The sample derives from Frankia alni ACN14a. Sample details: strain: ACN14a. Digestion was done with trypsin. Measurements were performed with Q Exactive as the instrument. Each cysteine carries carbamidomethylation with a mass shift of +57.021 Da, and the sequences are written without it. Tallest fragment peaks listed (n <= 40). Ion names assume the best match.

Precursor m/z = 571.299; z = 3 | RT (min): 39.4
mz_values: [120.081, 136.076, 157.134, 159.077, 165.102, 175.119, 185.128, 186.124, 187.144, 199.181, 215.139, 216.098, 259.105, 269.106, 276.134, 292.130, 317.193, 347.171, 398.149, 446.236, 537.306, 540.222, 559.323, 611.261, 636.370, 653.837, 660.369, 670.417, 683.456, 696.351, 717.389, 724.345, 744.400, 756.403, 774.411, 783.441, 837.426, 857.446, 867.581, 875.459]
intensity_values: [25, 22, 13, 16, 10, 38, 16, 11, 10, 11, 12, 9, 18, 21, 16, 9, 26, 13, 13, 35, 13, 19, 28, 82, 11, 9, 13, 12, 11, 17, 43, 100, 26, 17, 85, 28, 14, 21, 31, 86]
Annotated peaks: 175.119 (y(1)+ +R); 317.193 (y(3)+ +AA); 446.236 (y(4)+ +E); 559.323 (y(5)+ +L); 660.369 (y(6)+ +T); 717.389 (y(7)+ +G); 774.411 (y(8)+ +G); 875.459 (y(9)+ +T); 269.106 (b(2)+ +MH); 398.149 (b(3)+ +E); 540.222 (b(5)+ +AA); 611.261 (b(6)+ +A); 724.345 (b(7)+ +L); 837.426 (b(8)+ +I); 756.403 (y(8)-H2O+); 857.446 (y(9)-H2O+); 696.351 (a(7)+); 157.134 (int. AL-CO); 159.077 (int. TG); 185.128 (int. AL); 187.144 (int. IT-CO); 215.139 (int. IT); 216.098 (int. TGG)
Peptide: MHEAAALITGGTLEAAR
Probability correct: 0.99
Alternative assignments: none found
Modifications: none; Chemical formula: C72H122N22O24S; Share of listed intensity explained: 73%; Backbone bonds with an ion: 13 of 16; Source protein: Acetoin utilization protein AcuC (acuC, Q0RDY9); Residues: 114-130; Taxon: Frankia alni; Stretches of unproven order: M1-H2
Another precursor seems to contribute: GSNVFVYQVK, 2+, precursor 570.80. Ions: 259.105 (b(3)+); 537.306 (y(4)+); 636.370 (y(5)+); 783.441 (y(6)+)